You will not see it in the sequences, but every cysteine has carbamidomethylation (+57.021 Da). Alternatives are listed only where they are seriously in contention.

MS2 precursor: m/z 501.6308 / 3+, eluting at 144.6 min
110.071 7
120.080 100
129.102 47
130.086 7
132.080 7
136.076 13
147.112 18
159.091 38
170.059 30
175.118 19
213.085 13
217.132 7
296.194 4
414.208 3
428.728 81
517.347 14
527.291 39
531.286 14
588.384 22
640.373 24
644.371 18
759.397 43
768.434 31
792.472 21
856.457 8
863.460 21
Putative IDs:
1) ARADLLAGFATLKR [99%]
Formula: C67H115N21O18; Monoisotopic mass: 1501.8729 Da; Precursor mass error: -1.5 ppm; Intensity explained: 42%; From protein: Glutathione S-transferase (Pput_0205, P82998); Species: Pseudomonas putida; Observed mass: 1501.871 Da
Fragment annotation:
mz,ion
120.080,imm(F)
175.118,y1
414.208,b4
517.347,y4
527.291,b5
588.384,y5
640.373,b6
768.434,b8
792.472,y7

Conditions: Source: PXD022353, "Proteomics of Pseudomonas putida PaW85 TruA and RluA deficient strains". Biological source: Pseudomonas putida KT2440. The sample: strain: PaW85 (KT2440 isogenic); material: whole cells; genotype: rluA deletion; medium: M9 glucose + casamino acids; time: mid-log phase. Digestion: trypsin. The data come from LTQ Orbitrap XL.